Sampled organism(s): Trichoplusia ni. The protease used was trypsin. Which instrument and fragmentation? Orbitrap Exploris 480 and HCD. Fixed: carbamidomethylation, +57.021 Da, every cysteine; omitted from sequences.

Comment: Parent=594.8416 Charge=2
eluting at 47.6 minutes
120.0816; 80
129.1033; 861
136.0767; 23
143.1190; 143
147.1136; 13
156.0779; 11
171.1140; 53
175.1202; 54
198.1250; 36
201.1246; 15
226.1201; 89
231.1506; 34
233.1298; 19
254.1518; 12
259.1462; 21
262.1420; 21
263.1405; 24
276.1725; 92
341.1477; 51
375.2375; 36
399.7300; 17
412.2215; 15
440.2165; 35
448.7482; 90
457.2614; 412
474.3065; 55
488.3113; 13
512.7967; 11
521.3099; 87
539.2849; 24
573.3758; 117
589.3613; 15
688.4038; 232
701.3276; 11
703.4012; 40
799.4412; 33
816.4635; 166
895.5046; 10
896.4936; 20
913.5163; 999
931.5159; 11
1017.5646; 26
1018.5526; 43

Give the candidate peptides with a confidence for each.
1. FKPQDVVSIR (confidence 0.99)

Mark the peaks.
{"immonium F": 120.0816, "y1": 175.1202, "internal PQ-CO": 198.1250, "internal SI": 201.1246, "internal PQ": 226.1201, "b2-NH3": 259.1462, "b2": 276.1725, "internal PQD": 341.1477, "y3": 375.2375, "y7-H2O^2+": 399.7300, "internal PQDV": 440.2165, "y8-NH3^2+": 448.7482, "y8^2+": 457.2614, "y4": 474.3065, "y9-NH3^2+": 512.7967, "y9^2+": 521.3099, "internal PQDVV": 539.2849, "y5": 573.3758, "y6": 688.4038, "y7-NH3": 799.4412, "y7": 816.4635, "y8-H2O": 895.5046, "y8-NH3": 896.4936, "y8": 913.5163}